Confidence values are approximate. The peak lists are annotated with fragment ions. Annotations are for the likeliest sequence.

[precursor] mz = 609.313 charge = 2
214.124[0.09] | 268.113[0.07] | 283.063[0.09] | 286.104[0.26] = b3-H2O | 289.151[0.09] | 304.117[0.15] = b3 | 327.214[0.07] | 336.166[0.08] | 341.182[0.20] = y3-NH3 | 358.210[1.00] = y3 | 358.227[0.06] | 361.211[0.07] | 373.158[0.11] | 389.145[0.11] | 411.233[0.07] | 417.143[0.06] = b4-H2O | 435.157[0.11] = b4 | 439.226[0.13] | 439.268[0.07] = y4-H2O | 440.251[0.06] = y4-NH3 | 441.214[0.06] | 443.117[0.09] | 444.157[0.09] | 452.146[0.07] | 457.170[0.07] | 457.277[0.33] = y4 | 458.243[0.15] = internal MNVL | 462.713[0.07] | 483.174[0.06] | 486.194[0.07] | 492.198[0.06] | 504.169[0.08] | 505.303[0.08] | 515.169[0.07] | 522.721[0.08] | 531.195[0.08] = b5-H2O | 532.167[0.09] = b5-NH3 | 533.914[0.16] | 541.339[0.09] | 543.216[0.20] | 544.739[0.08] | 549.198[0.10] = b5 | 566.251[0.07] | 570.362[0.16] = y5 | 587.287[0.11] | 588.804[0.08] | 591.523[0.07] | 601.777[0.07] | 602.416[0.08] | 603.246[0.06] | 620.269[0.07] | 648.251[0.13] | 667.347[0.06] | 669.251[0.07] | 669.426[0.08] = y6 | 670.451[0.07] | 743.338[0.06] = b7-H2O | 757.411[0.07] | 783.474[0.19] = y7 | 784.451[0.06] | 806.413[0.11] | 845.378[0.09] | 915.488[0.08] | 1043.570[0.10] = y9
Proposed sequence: SSEMNVLVPNK
Confidence in the match: high
Modifications: none
Chemical formula: C51H88N14O18S
Calculated mass: 1216.6122 Da
Bonds covered: 7 of 10
Neutral mass: 1216.611 Da
Order taken from the database: P9-K11

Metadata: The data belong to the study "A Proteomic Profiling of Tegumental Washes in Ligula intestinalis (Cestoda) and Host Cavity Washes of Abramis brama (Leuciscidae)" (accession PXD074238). Conditions of this sample: extract: PBS wash with protease inhibitors. Protease used: trypsin. The measurements were made on timsTOF Pro.